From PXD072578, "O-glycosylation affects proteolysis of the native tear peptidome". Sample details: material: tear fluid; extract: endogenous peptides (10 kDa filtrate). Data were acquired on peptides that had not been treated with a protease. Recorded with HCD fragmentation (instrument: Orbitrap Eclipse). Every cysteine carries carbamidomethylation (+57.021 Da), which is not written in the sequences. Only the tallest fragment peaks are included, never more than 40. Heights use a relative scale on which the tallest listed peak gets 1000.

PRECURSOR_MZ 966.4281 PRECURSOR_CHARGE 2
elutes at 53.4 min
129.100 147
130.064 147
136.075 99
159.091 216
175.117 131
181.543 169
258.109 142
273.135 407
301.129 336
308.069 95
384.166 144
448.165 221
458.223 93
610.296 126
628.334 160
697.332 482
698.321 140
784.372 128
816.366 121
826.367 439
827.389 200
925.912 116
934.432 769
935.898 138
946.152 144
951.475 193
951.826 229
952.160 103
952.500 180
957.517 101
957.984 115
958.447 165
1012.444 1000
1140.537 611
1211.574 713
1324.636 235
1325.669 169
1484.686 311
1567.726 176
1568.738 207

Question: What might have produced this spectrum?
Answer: NWM[Oxidation]CLAKWESGYNTR
Conf.: 99%

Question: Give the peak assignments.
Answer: 175.117 = y1, 610.296 = y5, 697.332 = y6, 826.367 = y7, 1012.444 = y8, 1140.537 = y9, 1211.574 = y10, 1484.686 = y12, 816.366 = y13^2, 301.129 = b2, 448.165 = b3, 1567.726 = y13-CH4SO, 784.372 = y13-CH4SO^2, 384.166 = b3-CH4SO, 273.135 = a2, 934.432 = p-CH4SO^2, 308.069 = int(M[Oxidation]C), 136.075 = immonium Y, 159.091 = immonium W, 1568.738 = y13-CH4SO+i

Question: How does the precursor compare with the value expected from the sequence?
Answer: From the calculated m/z, 966.4300, an error of -2.0 ppm follows.

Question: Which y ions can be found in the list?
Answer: y1, y5, y6, y7, y8, y9, y10, y12 and y13.